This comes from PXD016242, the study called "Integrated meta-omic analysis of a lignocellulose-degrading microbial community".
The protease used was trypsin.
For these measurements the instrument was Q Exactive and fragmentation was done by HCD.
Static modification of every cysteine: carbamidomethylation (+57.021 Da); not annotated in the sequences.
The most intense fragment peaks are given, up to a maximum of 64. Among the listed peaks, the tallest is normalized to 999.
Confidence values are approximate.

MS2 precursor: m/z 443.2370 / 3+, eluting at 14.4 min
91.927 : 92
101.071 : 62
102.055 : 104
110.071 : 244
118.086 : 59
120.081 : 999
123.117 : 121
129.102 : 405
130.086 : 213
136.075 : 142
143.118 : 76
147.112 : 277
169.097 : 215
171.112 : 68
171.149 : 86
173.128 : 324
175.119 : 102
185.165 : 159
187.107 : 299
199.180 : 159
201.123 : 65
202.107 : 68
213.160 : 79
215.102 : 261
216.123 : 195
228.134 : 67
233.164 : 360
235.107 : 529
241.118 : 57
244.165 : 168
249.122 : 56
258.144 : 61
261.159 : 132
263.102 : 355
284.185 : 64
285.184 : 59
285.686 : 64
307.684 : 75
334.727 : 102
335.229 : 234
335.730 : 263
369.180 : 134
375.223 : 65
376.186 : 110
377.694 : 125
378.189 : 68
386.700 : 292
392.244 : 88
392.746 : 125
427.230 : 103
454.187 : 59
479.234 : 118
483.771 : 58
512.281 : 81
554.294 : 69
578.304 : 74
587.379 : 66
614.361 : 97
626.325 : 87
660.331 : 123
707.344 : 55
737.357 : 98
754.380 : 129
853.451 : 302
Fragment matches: 147.11 -> y1, 375.22 -> y3, 512.28 -> y4, 626.33 -> y5, 754.38 -> y6, 377.69 -> y6++, 853.45 -> y7, 427.23 -> y7++, 483.77 -> y8++, 215.10 -> b2, 129.10 -> y1-H2O, 130.09 -> y1-NH3, 258.14 -> y2-H2O, 737.36 -> y6-NH3, 369.18 -> y6-NH3++, 187.11 -> a2, 376.19 -> int DFI, 479.23 -> int VQNH, 101.07 -> immonium Q, 102.06 -> immonium E, 110.07 -> immonium H, 120.08 -> immonium F
Leading candidate: VDFIVQNHVEK
Reliability: secure, 99%
PTMs: none | Formula: C60H94N16O18 | Calculated mass: 1326.6932 Da | Precursor error: -3.0 ppm | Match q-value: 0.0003 | From protein: FprA family A-type flavoprotein (HA285_05680, A0A7J4MWI1) | Observed mass: 1326.689 Da